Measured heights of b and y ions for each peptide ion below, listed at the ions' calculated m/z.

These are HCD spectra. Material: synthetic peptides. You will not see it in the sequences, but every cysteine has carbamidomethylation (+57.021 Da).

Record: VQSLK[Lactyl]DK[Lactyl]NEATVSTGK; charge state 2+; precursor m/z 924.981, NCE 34
147.1128=17 [y1]
204.1343=47 [y2]
228.1343=65 [b2]
305.1819=27 [y3]
315.1663=59 [b3]
392.2140=100 [y4]
491.2824=35 [y5]
592.3301=45 [y6]
663.3672=30 [y7]
792.4098=22 [y8]
906.4527=43 [y9]
1106.5688=27 [y10]
1221.5957=49 [y11]
1421.7118=50 [y12]
1621.8279=16 [y14]

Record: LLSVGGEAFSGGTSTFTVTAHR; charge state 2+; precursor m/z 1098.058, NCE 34
175.1190=70 [y1]
227.1754=31 [b2]
684.3787=100 [y6]
1612.7853=35 [b17]

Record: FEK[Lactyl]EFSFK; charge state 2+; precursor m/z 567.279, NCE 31
147.1128=80 [y1]
277.1183=31 [b2]
294.1812=39 [y2]
381.2133=57 [y3]
429.2238=12 [y6++]
477.2344=39 [b3]
528.2817=27 [y4]
606.2770=15 [b4]
657.3243=38 [y5]
857.4404=100 [y6]
986.4829=48 [y7]

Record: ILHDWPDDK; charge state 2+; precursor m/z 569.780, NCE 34
147.1128=34 [y1]
227.1754=8 [b2]
240.1343=3 [b4++]
262.1397=90 [y2]
364.2343=27 [b3]
377.1667=9 [y3]
456.6960=100 [y7++]
474.2195=64 [y4]
479.2613=22 [b4]
513.2380=20 [y8++]
660.2988=46 [y5]
665.3406=12 [b5]
775.3257=37 [y6]
877.4203=10 [b7]
912.3846=39 [y7]
992.4472=10 [b8]
1025.4686=8 [y8]

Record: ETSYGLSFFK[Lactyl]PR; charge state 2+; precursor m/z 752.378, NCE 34
175.1190=18 [y1]
231.0975=7 [b2]
272.1717=31 [y2]
318.1296=3 [b3]
472.2878=18 [y3]
538.2144=2 [b5]
619.3562=28 [y4]
766.4246=34 [y5]
853.4567=100 [y6]
966.5407=24 [y7]
1023.5622=76 [y8]
1186.6255=18 [y9]
1273.6576=19 [y10]

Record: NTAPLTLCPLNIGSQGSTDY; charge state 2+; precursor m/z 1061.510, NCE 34
182.0812=17 [y1]
216.0979=100 [b2]
287.1350=20 [b3]
297.1081=32 [y2]
384.1878=13 [b4]
398.1558=13 [y3]
485.1878=4 [y4]
497.2718=8 [b5]
542.2093=4 [y5]
670.2679=15 [y6]
711.4036=18 [b7]
757.2999=4 [y7]
814.3214=14 [y8]
871.4342=19 [b8]
927.4054=15 [y9]
1041.4484=8 [y10]
1195.6140=10 [b11]
1251.5852=28 [y12]

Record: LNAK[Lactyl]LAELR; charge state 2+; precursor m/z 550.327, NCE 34
175.1190=23 [y1]
228.1343=48 [b2]
288.2030=37 [y2]
299.1714=20 [b3]
401.2451=6 [y6++]
417.2456=13 [y3]
436.7636=4 [y7++]
488.2827=55 [y4]
493.7851=2 [y8++]
499.2875=7 [b4]
601.3668=100 [y5]
801.4828=52 [y6]
872.5200=98 [y7]
986.5629=27 [y8]